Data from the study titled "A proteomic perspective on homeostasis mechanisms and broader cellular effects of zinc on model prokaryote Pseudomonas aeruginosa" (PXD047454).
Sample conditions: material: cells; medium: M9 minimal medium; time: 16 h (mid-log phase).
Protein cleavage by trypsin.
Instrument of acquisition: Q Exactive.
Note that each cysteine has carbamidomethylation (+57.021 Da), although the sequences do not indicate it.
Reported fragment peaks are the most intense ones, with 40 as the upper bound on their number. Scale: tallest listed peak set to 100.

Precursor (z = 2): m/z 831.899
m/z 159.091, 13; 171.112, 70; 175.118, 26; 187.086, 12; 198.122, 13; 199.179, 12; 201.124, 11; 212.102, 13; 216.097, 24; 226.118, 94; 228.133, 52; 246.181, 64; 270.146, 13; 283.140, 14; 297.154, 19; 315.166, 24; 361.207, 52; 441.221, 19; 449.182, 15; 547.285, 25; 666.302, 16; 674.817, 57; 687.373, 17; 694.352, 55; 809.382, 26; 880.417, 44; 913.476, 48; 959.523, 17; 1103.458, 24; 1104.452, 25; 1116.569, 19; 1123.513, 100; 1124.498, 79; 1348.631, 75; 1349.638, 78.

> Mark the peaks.
* 246.181 = y2
* 361.207 = y3
* 547.285 = y4
* 694.352 = y5
* 809.382 = y6
* 880.417 = y7
* 1123.513 = y9
* 1348.631 = y11
* 674.817 = y11++
* 171.112 = b2
* 228.133 = b3
* 315.166 = b4
* 666.302 = y11-NH3++
* 297.154 = b4-H2O
* 198.122 = internal-PQ-CO
* 216.097 = internal-AGS
* 226.118 = internal-PQ
* 283.140 = internal-PQG
* 449.182 = internal-DFW
* 159.091 = immonium W
* 1349.638 = y11 13C

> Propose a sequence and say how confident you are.
1. VAGSPQGWADFWDVK, probability 99%

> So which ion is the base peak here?
The ion observed at m/z 1123.513 is y9. It represents the last 9 residues (GWADFWDVK), charge 1+.

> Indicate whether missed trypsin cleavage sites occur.
It has none.

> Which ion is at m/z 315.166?
The signal at m/z 315.166 is annotated b4: the first 4 residues (VAGS), charge 1+.